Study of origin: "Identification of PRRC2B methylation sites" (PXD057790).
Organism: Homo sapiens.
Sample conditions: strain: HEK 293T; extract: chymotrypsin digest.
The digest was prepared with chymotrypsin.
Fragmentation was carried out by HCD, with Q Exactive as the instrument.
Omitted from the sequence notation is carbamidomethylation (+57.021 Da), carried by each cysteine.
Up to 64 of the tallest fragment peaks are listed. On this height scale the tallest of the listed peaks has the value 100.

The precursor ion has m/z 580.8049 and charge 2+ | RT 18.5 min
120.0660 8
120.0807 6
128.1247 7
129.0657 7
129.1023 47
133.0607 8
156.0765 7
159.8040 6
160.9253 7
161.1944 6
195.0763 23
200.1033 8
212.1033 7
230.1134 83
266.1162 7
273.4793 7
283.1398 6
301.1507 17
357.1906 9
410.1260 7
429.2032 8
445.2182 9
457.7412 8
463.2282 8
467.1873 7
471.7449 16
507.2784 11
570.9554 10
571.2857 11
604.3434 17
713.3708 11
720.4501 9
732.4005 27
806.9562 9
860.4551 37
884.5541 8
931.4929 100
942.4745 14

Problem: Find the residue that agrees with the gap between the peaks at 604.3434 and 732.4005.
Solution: Gap: 128.0571 | Match: glutamine (Q) | Residue mass: 128.0586

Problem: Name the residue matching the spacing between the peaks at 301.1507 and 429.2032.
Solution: Between the peaks lies a gap of 128.0525, matching glutamine (Q), for which the residue mass is 128.0586.

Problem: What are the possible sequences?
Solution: TQAQQTRQVT
Confidence in the match: 0.99
Not ruled out: n/a

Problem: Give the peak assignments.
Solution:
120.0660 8 y1
120.0807 6 ?
128.1247 7 ?
129.0657 7 ?
129.1023 47 ?
133.0607 8 ?
156.0765 7 ?
159.8040 6 ?
160.9253 7 ?
161.1944 6 ?
195.0763 23 ?
200.1033 8 int(QA)
212.1033 7 b2-H2O
230.1134 83 b2
266.1162 7 ?
273.4793 7 ?
283.1398 6 b3-H2O
301.1507 17 b3
357.1906 9 ?
410.1260 7 ?
429.2032 8 b4
445.2182 9 ?
457.7412 8 y8-NH3^2+
463.2282 8 b8-NH3^2+
467.1873 7 ?
471.7449 16 b8^2+
507.2784 11 ?
570.9554 10 ?
571.2857 11 ?
604.3434 17 y5
713.3708 11 ?
720.4501 9 ?
732.4005 27 y6
806.9562 9 ?
860.4551 37 y7
884.5541 8 ?
931.4929 100 y8
942.4745 14 b8

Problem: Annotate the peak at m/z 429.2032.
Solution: At m/z 429.2032 the ion is b4, which denotes the first 4 residues (TQAQ), charge 1+.

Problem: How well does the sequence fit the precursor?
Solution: Calculated m/z 580.8046 implies an error of +0.6 ppm.